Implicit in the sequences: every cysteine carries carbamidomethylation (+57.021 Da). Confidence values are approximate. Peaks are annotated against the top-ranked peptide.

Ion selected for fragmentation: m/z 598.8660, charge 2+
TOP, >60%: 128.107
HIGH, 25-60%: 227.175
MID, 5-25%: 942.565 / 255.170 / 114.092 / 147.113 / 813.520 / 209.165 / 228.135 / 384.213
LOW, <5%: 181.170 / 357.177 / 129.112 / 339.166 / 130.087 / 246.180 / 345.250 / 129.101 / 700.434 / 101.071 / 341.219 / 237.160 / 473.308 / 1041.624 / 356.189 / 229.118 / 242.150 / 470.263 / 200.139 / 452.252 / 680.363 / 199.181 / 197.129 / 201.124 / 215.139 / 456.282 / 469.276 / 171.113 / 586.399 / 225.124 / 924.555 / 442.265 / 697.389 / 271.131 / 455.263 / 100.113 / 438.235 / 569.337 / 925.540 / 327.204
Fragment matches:
  147.113 y1 +K
  246.180 y2 +V
  345.250 y3 +V
  473.308 y4 +Q
  700.434 y6 +NL
  813.520 y7 +L
  942.565 y8 +E
  1041.624 y9 +V
  255.170 b2 +[+42.0106]-LV
  384.213 b3 +E
  129.101 y1-H2O
  130.087 y1-NH3
  456.282 y4-NH3
  924.555 y8-H2O
  925.540 y8-NH3
  237.160 b2-H2O
  128.107 a1
  227.175 a2
  200.139 int. LN-CO
  201.124 int. VE-CO
  228.135 int. LN
  229.118 int. VE
  242.150 int. LQ
  327.204 int. QVV
  339.166 int. ELN-H2O
  341.219 int. LNL
  357.177 int. ELN
  455.263 int. NLQV
  469.276 int. LNLQ
  470.263 int. ELNL
  101.071 imm Q
  129.112 a1 isotope
Proposed peptide: [+42.0106]-LVELNLQVVK (85%); another sequence or form (15%)
Formula: C55H97N13O16; Monoisotopic mass: 1195.7176 Da; Error: -0.1 ppm; Matched intensity: 86%; Cleavages seen: 8 of 9; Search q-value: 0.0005; Taxon: Cupriavidus necator; Order not shown by the fragments: N5-L6

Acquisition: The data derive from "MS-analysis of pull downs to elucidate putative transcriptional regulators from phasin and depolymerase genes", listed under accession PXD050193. The origin of the sample is Cupriavidus necator H16. The sample: strain: Re2058/pCB113 (derived from H16); material: promoter pull-down eluate from crude protein extract; medium: mineral salts medium with canola oil and urea; treatment: promoter DNA pull-down. Digestion enzyme: trypsin. The instrument was Q Exactive HF. Peaks come from MaxQuant's processed lists, in which most multiply charged fragments are given as 1+.